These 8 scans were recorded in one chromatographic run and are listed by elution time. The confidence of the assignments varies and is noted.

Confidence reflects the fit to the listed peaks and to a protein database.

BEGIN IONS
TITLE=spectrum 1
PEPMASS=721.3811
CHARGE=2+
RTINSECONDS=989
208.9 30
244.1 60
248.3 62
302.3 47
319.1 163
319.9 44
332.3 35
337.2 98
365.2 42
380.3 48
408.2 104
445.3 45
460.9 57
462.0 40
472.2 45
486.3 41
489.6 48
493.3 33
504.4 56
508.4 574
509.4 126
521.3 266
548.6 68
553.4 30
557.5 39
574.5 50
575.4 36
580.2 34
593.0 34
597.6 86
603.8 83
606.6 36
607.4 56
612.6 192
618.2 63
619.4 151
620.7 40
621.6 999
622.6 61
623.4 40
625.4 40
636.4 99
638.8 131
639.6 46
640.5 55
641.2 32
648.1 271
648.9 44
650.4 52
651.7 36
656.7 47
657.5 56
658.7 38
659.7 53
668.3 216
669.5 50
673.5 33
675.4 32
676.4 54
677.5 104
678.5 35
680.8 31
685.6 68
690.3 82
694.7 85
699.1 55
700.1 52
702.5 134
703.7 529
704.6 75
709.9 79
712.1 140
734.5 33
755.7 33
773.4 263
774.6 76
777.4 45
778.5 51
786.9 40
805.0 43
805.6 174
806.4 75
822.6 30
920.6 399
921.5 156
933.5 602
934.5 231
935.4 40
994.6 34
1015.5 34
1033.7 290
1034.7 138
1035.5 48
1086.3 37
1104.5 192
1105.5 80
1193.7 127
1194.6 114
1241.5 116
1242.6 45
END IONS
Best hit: AQHALFHQPYTK picked at isotope +1
Est. probability: 0.99
What each peak is: 621.6 is y10(2+), 933.5 is b8, 508.4 is y4, 920.6 is y7, 1033.7 is y8, 648.1 is b11(2+), 521.3 is b5, 773.4 is y6, 934.5 is b8 isotope, 668.3 is b6, 1104.5 is y9, 612.6 is y10-18(2+), 805.6 is b7, 319.1 is b3-18, 921.5 is y7 isotope, 619.4 is y5-17, 712.1 is prec-18(2+), 1034.7 is y8 isotope, 1193.7 is b10, 509.4 is y4 isotope, 1194.6 is b10 isotope, 408.2 is b4, 636.4 is y5, 337.2 is b3, 597.6 is b10(2+), 1105.5 is y9 isotope, 774.6 is y6 isotope, 806.4 is b7 isotope, 248.3 is y2, 504.4 is b5-17, 640.5 is a6, 650.4 is b6-18, 669.5 is b6 isotope, 380.3 is a4, 1015.5 is y8-18, 493.3 is a5

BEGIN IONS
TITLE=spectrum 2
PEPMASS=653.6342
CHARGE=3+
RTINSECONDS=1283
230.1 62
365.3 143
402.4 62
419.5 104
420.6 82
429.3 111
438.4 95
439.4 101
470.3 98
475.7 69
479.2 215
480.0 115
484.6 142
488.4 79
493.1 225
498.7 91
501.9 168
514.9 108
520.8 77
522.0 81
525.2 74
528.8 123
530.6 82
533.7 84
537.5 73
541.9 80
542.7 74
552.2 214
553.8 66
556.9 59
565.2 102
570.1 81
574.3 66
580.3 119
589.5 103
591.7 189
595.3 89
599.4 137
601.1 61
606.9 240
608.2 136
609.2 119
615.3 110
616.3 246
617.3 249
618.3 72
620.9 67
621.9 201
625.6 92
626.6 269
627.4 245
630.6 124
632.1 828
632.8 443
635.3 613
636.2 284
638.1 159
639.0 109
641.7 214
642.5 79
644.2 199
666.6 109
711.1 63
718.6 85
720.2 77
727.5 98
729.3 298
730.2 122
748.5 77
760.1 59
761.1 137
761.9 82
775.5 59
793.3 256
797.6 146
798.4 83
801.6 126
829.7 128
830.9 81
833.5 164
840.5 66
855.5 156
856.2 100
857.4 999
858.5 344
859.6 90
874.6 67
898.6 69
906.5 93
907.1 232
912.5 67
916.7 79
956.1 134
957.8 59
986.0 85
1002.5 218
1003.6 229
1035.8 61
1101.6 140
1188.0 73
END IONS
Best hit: GENHSSDQFVGAINHAM[Oxidation]K picked at isotope +1
Est. probability: 0.80
Other possibilities: GENHSSDQFVGAIN[Deamidated]HAM[Oxidation]K (confidence 0.10); GENHSSDQ[Deamidated]FVGAINHAM[Oxidation]K (confidence 0.05)
What each peak is, assuming the first: 857.4 is y8, 858.5 is y8 isotope, 729.3 is y6, 616.3 is y5 or y11(2+), 1002.5 is b9, 552.2 is y10(2+), 797.6 is b15(2+), 365.3 is y3 or y6(2+), 761.1 is y14(2+), 829.7 is y15(2+), 730.2 is y6 isotope, 615.3 is b12(2+), 906.5 is b17(2+), 525.2 is b5

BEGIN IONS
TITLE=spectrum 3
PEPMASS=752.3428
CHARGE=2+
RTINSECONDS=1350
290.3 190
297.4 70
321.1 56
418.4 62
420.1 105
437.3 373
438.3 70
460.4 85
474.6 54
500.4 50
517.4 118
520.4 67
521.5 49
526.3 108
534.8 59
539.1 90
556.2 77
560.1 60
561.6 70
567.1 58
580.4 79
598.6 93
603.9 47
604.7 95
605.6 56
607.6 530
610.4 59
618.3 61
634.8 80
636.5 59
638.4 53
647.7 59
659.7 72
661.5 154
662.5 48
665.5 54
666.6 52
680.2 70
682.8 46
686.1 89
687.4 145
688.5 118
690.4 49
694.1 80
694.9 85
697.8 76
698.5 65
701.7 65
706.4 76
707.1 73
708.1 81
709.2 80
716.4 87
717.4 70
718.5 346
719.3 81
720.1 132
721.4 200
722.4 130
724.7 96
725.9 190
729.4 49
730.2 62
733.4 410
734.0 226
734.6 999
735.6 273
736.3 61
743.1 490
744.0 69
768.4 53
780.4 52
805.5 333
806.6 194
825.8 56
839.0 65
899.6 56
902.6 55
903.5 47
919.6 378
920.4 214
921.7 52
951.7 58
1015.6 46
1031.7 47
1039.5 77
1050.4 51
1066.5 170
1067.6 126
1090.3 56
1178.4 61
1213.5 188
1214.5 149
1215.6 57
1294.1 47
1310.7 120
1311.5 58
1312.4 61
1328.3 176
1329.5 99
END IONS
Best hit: C[Carbamidomethyl]EFFNSGGSVKDR picked at isotope +1
Est. probability: 0.98
What each peak is: 607.6 is y11(2+) or b11(2+), 743.1 is prec-18(2+), 919.6 is y9, 437.3 is b3, 718.5 is y7, 805.5 is y8, 920.4 is y9 isotope, 806.6 is y8 isotope, 290.3 is y2 or b2, 1213.5 is b11 or y11, 1066.5 is y10, 661.5 is y6, 1310.7 is b12-18, 517.4 is y4, 460.4 is y9(2+), 680.2 is b5-18, 438.3 is b3 isotope, 418.4 is y3, 899.6 is b8, 902.6 is y9-17, 768.4 is b6-17, 500.4 is y4-17, 662.5 is y6 isotope

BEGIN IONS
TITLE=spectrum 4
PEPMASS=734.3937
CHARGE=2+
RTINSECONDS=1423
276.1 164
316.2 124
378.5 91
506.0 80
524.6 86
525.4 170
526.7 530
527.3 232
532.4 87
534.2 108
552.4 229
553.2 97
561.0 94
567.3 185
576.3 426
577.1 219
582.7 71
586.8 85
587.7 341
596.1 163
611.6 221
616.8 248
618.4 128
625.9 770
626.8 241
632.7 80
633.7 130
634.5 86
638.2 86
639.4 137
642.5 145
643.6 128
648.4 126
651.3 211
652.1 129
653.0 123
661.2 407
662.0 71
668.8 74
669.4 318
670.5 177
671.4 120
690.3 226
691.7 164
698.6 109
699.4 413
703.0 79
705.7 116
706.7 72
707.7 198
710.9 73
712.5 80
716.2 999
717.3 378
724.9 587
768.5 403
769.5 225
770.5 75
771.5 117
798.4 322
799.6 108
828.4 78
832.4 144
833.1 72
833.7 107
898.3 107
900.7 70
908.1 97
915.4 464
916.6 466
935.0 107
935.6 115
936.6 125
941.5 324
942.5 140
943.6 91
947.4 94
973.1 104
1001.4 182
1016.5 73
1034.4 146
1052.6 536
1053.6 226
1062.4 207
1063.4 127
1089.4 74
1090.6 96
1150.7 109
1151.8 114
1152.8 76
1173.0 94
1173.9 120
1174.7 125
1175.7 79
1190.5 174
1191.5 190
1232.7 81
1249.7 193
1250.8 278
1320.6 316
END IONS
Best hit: TDVVHFVHTNVAK picked at isotope +1
Est. probability: 0.99
What each peak is: 625.9 is y11(2+), 724.9 is prec-18(2+), 1052.6 is y9, 526.7 is y9(2+), 915.4 is y8, 576.3 is y10(2+) or b10(2+), 699.4 is b6, 768.5 is y7, 798.4 is b7, 669.4 is y6, 1320.6 is b12, 1250.8 is y11, 552.4 is b5, 1053.6 is y9 isotope, 769.5 is y7 isotope, 651.3 is y6-18, 1249.7 is b11, 670.5 is y6 isotope, 316.2 is b3, 935.6 is b8, 1150.7 is b10, 799.6 is b7 isotope, 534.2 is b5-18, 553.2 is b5 isotope, 532.4 is y5

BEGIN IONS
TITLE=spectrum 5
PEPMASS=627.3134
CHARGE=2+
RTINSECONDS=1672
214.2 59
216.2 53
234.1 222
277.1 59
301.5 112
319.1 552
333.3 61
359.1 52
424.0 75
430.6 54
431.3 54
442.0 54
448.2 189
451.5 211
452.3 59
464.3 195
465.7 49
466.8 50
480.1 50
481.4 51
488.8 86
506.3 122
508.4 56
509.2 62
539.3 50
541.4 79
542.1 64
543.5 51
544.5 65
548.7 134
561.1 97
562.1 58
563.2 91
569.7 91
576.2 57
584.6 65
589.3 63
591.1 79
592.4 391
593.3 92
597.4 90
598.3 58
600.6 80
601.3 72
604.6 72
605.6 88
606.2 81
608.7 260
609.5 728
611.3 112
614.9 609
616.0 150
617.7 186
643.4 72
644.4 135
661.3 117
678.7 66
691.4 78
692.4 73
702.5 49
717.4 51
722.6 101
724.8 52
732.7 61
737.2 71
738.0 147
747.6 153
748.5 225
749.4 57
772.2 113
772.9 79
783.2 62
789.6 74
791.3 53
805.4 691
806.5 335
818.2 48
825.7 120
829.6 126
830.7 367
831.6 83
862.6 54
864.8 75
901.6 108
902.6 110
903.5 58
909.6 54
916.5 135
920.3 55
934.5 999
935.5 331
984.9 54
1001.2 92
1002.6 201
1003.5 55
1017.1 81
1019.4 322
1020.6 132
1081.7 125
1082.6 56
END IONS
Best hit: NGFEGGVQMVSK picked at isotope +1
Est. probability: 0.99
What each peak is: 934.5 is y9, 805.4 is y8, 319.1 is b3, 592.4 is y5, 806.5 is y8 isotope, 935.5 is y9 isotope, 1019.4 is b10, 748.5 is y7, 234.1 is y2, 464.3 is y4, 448.2 is b4, 617.7 is prec-18(2+), 916.5 is y9-18, 1081.7 is y10, 661.3 is b7, 593.3 is y5 isotope, 569.7 is y11(2+), 691.4 is y6, 643.4 is b7-18, 333.3 is y3, 749.4 is y7 isotope, 1082.6 is y10 isotope, 920.3 is b9, 431.3 is b4-17, 216.2 is y2-18

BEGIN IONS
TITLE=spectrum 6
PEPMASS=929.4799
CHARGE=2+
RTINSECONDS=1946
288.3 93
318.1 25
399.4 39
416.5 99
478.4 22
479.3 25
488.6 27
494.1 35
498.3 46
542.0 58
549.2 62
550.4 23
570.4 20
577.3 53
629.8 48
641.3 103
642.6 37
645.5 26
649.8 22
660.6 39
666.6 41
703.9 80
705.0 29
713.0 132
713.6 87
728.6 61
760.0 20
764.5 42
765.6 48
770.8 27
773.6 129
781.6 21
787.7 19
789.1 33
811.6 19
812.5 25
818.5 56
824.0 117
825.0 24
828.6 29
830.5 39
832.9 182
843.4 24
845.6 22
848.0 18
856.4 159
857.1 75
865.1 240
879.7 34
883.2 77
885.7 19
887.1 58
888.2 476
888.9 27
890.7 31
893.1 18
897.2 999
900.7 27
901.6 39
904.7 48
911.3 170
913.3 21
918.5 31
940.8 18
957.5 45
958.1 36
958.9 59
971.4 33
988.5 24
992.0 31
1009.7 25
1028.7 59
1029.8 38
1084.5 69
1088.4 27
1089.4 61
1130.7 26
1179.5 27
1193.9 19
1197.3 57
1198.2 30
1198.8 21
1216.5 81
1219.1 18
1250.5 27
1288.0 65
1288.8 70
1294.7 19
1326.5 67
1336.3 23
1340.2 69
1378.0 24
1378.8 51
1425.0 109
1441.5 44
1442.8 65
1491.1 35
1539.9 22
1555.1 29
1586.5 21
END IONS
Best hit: VAM[Oxidation]DHASTAALLEDLRK picked at isotope +1
Est. probability: 0.99
What each peak is: 856.4 is b16(2+), 713.0 is y13(2+), 773.6 is y6, 1425.0 is y13, 641.3 is b6, 416.5 is y3, 703.9 is y13-18(2+), 1084.5 is b11, 1028.7 is y9, 957.5 is y8, 660.6 is y5, 399.4 is y3-17, 1029.8 is y9 isotope, 318.1 is b3, 1539.9 is y14, 1198.8 is y11-18, 570.4 is b5

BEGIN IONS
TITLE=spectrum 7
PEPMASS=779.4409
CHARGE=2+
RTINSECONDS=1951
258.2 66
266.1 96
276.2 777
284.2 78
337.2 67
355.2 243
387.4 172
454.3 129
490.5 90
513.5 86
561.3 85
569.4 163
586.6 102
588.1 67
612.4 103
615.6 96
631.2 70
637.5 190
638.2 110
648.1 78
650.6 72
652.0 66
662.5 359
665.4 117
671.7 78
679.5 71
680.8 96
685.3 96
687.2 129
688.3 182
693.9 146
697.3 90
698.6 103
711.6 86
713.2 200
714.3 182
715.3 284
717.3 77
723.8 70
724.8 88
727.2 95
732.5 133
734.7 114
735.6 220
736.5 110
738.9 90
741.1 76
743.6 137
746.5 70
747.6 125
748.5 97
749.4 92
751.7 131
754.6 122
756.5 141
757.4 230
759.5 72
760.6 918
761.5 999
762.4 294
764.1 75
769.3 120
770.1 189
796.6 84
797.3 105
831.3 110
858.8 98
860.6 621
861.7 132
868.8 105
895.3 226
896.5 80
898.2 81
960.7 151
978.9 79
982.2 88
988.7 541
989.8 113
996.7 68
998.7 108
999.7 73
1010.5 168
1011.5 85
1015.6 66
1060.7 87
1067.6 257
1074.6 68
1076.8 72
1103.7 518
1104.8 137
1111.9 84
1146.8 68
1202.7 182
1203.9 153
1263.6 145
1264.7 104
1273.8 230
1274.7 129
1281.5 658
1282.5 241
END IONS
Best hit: SPVAVDKVVTAVDTR picked at isotope +1
Est. probability: 0.99
What each peak is: 761.5 is y7, 276.2 is y2, 1281.5 is b13, 860.6 is y8, 988.7 is y9, 1103.7 is y10, 662.5 is y6, 762.4 is y7 isotope, 1067.6 is b11, 355.2 is b4, 1282.5 is b13 isotope, 1273.8 is y12, 735.6 is y14(2+), 637.5 is y12(2+), 770.1 is prec-18(2+), 1202.7 is y11, 569.4 is b6, 1203.9 is y11 isotope, 1104.8 is y10 isotope, 861.7 is y8 isotope, 687.2 is y13(2+), 454.3 is b5, 1274.7 is y12 isotope, 989.8 is y9 isotope, 266.1 is b3-18, 697.3 is b7, 561.3 is y5, 796.6 is b8, 284.2 is b3, 679.5 is b7-18, 996.7 is b10, 337.2 is b4-18, 258.2 is y2-18

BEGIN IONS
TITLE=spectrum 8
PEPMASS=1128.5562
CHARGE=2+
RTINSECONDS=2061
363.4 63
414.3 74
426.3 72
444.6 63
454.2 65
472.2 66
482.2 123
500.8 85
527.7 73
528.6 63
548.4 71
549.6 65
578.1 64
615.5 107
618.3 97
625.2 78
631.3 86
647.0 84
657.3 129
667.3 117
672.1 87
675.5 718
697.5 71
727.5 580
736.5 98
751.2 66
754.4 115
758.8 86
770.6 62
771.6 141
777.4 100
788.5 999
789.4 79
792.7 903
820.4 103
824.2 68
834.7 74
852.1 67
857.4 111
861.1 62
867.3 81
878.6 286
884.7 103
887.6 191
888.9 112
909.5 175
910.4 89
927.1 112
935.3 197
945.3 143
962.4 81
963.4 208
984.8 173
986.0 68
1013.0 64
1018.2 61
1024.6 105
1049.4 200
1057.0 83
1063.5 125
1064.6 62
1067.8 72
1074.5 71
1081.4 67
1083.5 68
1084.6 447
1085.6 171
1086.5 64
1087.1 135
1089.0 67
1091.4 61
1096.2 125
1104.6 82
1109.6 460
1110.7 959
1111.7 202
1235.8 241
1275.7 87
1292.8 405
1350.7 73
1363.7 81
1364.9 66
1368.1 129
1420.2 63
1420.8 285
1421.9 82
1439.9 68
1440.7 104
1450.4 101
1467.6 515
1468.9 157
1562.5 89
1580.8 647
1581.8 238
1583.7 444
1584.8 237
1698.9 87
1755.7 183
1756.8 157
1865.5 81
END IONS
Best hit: SAEVIGDYGAGPNHVLPTSGSAR picked at isotope +1
Est. probability: 0.99
What each peak is: 788.5 is y8, 792.7 is y16(2+), 675.5 is y7, 1580.8 is b16, 1084.6 is y22(2+), 1583.7 is y16, 1292.8 is y13, 878.6 is y18(2+), 1420.8 is y15, 1235.8 is y12, 1581.8 is b16 isotope, 1584.8 is y16 isotope, 1049.4 is y21(2+), 935.3 is y19(2+), 887.6 is y9, 984.8 is y20(2+), 771.6 is y8-17, 1024.6 is y10, 1698.9 is y17, 647.0 is y13(2+), 1421.9 is y15 isotope, 1363.7 is y14, 789.4 is y8 isotope, 1350.7 is b14-18, 1364.9 is y14 isotope, 770.6 is y8-18

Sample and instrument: The study examines how salt (NaCl) concentration in the growth medium affects squalene metabolism in the thraustochytrid Thraustochytrium sp. ATCC 26185. Cells grown at 0 and 5 g/L NaCl were harvested at the point of highest specific squalene productivity and compared by fractionated proteomics. Sample details: organism: Thraustochytrium sp; strain: ATCC 26185; material: cells; treatment: NaCl 0 g/L. The proteins were cleaved with trypsin. Fragmentation: CID. Fragment m/z values are accurate only to about 0.5.